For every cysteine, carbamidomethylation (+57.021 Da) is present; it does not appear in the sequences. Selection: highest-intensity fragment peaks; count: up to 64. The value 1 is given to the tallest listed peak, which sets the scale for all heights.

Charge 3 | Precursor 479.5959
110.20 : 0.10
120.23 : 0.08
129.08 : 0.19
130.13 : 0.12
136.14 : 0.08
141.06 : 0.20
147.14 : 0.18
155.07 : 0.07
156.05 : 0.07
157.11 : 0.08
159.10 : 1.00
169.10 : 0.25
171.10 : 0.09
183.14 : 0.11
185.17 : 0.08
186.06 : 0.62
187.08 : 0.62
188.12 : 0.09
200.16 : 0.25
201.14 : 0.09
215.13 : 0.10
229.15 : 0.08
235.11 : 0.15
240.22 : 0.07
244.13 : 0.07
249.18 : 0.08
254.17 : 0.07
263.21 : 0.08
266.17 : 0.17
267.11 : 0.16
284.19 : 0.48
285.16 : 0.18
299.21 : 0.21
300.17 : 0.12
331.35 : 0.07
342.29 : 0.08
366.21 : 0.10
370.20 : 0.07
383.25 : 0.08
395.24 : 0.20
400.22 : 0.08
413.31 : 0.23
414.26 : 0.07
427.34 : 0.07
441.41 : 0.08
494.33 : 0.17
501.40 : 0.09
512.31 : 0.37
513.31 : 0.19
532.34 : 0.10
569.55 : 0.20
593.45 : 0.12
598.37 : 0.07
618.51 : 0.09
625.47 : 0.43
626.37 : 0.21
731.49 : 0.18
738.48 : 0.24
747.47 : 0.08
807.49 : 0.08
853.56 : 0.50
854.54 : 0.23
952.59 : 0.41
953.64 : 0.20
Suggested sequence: DALGQVDILVEHK
Conf.: 99%
Other contenders: n/a
Error: -0.8 ppm
Share of listed intensity explained: 51%
From protein: 2-isopropylmalate synthase (leuA, Q9ZEY8)
Residues: 460-472
Measured neutral mass: 1435.766 Da
Order not fixed by the main ion series: D1-L3, G4-Q5
Fragment ions: 110.20 is immonium H | 129.08 is y1-H2O | 147.14 is y1 | 159.10 is a2 | 169.10 is b2-H2O | 266.17 is y2-H2O | 284.19 is y2 | 395.24 is y3-H2O | 413.31 is y3 | 414.26 is y3 13C | 427.34 is y7²⁺ | 494.33 is y4-H2O | 512.31 is y4 | 569.55 is y10²⁺ | 625.47 is y5 | 626.37 is y5 13C | 738.48 is y6 | 853.56 is y7 | 854.54 is y7 13C | 952.59 is y8 | 953.64 is y8 13C

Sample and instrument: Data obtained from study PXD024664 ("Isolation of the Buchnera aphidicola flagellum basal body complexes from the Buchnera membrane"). The sample was obtained from Buchnera aphidicola str. APS (Acyrthosiphon pisum). Experimental condition: strain: APS (symbiont of Acyrthosiphon pisum); material: Buchnera cells isolated from pea aphids; host: Acyrthosiphon pisum line LSR1, 4th instar. The protease used was trypsin. The measurements were made on Orbitrap Fusion. Fragments were measured at unit resolution, so match them within 0.5 m/z.